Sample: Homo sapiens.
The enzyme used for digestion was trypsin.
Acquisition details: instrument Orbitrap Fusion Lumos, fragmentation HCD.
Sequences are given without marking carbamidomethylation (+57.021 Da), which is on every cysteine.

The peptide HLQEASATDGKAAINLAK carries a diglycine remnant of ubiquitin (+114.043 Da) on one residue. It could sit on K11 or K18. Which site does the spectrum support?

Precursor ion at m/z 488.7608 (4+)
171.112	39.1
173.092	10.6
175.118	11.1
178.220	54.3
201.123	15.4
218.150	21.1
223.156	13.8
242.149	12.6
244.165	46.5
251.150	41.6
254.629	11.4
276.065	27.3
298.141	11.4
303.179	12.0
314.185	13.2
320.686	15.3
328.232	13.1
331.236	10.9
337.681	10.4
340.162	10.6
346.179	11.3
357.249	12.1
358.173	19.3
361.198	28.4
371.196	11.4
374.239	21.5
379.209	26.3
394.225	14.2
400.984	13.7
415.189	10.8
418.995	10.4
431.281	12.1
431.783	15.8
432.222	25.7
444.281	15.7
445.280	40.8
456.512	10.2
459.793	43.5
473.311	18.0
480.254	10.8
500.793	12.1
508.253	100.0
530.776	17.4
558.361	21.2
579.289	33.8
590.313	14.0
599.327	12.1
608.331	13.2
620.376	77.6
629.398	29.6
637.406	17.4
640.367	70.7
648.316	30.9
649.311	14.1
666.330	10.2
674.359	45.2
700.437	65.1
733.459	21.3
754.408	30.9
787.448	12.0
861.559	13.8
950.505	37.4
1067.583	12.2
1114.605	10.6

Site = K11; peptide = HLQEASATDGK[GG]AAINLAK. The assignment to K11 agrees with y5+ at 558.361, y6+ at 629.398 and y7+ at 700.437, while the assignment to K18 does not.

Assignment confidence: 0.99
Fragment annotation: 201.123 (y2-NH3+), 218.150 (y2+), 223.156 (a2+), 251.150 (b2+), 254.629 (b4++), 331.236 (y3+), 361.198 (b3-H2O+), 371.196 (LQE internal), 379.209 (b3+), 445.280 (y4+), 480.254 (a4+), 508.253 (b4+), 558.361 (y5+), 579.289 (b5+), 599.327 (y11-H2O++), 608.331 (y11++), 629.398 (y6+), 648.316 (b6-H2O+), 666.330 (b6+), 700.437 (y7+)